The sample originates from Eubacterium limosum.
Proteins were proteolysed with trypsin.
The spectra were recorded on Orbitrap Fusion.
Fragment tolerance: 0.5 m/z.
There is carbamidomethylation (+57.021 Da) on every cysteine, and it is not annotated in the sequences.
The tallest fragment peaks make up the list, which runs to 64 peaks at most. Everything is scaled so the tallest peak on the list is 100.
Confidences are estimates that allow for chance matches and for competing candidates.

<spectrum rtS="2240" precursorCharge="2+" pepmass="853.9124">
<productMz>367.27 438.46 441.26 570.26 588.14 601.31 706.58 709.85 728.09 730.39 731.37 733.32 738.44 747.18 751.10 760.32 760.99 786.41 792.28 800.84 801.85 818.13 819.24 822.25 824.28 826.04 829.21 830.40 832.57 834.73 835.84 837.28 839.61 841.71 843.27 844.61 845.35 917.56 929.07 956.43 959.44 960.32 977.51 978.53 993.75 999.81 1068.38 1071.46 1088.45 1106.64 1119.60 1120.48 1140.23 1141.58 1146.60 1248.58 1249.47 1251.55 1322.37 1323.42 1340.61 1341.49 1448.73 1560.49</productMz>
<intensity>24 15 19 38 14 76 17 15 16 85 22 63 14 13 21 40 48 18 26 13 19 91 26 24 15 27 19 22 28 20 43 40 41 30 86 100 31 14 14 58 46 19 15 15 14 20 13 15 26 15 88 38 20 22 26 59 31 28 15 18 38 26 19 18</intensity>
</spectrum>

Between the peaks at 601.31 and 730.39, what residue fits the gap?
The spacing comes out at 129.08. That corresponds to glutamate (E), residue mass 129.04.

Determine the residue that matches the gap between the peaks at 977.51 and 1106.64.
The spacing comes out at 129.13. That corresponds to glutamate (E), residue mass 129.04.

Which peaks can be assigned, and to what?
y3 at 367.27 | y5 at 601.31 | y6 at 730.39 | y7 at 843.27 | y8 at 956.43 | y9 at 1119.60 | y10 at 1248.58 | y12 at 1448.73 | b5 at 588.14 | b8 at 977.51 | b9 at 1106.64 | b11 at 1340.61 | b4-H2O at 441.26 | b5-H2O at 570.26 | b6-H2O at 733.32 | b8-H2O at 959.44 | b9-H2O at 1088.45 | b10-H2O at 1251.55 | parent-H2O++ at 844.61 | y6 13C at 731.37 | b8-H2O 13C at 960.32 | y9 13C at 1120.48 | y10 13C at 1249.47 | b11 13C at 1341.49

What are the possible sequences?
EESIEYILEYAGYK (99%)

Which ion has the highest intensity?
That peak, m/z 844.61, is parent-H2O++: the whole peptide after loss of water.

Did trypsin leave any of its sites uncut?
Missed sites: 0.

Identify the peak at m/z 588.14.
The signal at m/z 588.14 corresponds to b5, namely the first 5 residues (EESIE), charge 1+.

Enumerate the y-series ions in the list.
y3, y5, y6, y7, y8, y9, y10 and y12.